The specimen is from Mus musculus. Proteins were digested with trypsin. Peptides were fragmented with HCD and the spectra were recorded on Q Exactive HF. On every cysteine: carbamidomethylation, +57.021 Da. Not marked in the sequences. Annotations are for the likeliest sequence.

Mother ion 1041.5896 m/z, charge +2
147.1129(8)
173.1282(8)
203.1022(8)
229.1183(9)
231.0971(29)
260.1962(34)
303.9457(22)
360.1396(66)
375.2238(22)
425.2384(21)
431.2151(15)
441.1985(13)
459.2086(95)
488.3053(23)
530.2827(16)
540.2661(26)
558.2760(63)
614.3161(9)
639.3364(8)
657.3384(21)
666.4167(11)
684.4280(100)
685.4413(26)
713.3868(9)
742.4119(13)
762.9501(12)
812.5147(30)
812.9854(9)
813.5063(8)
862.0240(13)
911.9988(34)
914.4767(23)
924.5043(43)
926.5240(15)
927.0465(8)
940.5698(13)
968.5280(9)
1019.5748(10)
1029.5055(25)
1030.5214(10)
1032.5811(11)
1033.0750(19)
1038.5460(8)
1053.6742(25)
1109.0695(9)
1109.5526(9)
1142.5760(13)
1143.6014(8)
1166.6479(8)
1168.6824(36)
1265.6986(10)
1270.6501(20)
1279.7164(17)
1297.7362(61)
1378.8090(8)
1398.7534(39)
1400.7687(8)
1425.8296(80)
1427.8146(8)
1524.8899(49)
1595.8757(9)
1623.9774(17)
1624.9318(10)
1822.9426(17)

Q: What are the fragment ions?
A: 147.1129: y1+ | 260.1962: y2+ | 375.2238: y3+ | 488.3053: y4+ | 684.4280: y6+ | 812.5147: y7+ | 940.5698: y8+ | 1053.6742: y9+ | 1168.6824: y10+ | 1297.7362: y11+ | 1425.8296: y12+ | 1524.8899: y13+ | 762.9501: y13++ | 1623.9774: y14+ | 862.0240: y15++ | 231.0971: b2+ | 360.1396: b3+ | 459.2086: b4+ | 558.2760: b5+ | 657.3384: b6+ | 914.4767: b8+ | 1029.5055: b9+ | 1142.5760: b10+ | 1270.6501: b11+ | 1398.7534: b12+ | 911.9988: b16++ | 968.5280: b17++ | 666.4167: y6-H2O+ | 1279.7164: y11-H2O+ | 441.1985: b4-H2O+ | 540.2661: b5-H2O+ | 639.3364: b6-H2O+ | 203.1022: a2+ | 431.2151: a4+ | 530.2827: a5+ | 1032.5811: p-H2O++ | 1033.0750: p-NH3++ | 229.1183: int. EV | 425.2384: int. PVLD

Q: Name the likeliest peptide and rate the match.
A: TEEVVVKEDLQKPVLDLK (near certain, 99%)

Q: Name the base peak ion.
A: m/z 684.4280 is identified as y6+, representing the last 6 residues (PVLDLK), charge 1+.

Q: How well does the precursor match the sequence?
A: The calculated m/z is 1041.5883, so the error is +1.3 ppm.

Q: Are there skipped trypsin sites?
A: The count is 1, after K7.

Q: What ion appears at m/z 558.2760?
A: At m/z 558.2760: b5+, corresponding to the first 5 residues (TEEVV), charge 1+.